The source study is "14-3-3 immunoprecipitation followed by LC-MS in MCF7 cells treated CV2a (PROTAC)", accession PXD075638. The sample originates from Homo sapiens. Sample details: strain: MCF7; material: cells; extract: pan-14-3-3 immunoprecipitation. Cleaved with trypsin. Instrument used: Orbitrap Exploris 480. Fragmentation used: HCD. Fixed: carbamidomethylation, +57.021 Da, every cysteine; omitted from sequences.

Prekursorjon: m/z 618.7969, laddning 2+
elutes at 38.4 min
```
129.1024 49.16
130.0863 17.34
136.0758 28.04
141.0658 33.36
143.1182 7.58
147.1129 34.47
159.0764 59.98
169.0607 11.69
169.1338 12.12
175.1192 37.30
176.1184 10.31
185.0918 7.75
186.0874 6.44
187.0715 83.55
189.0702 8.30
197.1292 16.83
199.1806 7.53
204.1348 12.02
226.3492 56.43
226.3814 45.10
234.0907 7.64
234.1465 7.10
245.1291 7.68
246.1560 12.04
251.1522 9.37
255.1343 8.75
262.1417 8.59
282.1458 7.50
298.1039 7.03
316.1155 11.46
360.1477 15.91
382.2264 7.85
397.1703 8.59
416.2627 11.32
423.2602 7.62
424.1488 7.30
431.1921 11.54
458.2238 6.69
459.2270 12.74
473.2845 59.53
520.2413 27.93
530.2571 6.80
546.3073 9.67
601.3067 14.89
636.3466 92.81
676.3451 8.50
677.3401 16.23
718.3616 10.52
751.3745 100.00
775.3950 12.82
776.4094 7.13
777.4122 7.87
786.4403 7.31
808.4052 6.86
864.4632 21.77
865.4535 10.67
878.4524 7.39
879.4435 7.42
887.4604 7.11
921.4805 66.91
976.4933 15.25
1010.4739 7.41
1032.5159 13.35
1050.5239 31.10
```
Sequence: GEEGLDYGGLAR
Match probability: 70%
Alternatives: GEEGLDYGGIAR (confidence 30%)
Neutral mass: 1235.579 Da
Fragment annotation for the first candidate:
  175.12 y1
  246.16 y2
  416.26 y4
  473.28 y5
  636.35 y6
  751.37 y7
  864.46 y8
  921.48 y9
  1050.52 y10
  187.07 b2
  316.12 b3
  1032.52 y10-H2O
  169.06 b2-H2O
  298.10 b3-H2O
  159.08 a2
  136.08 imm(Y)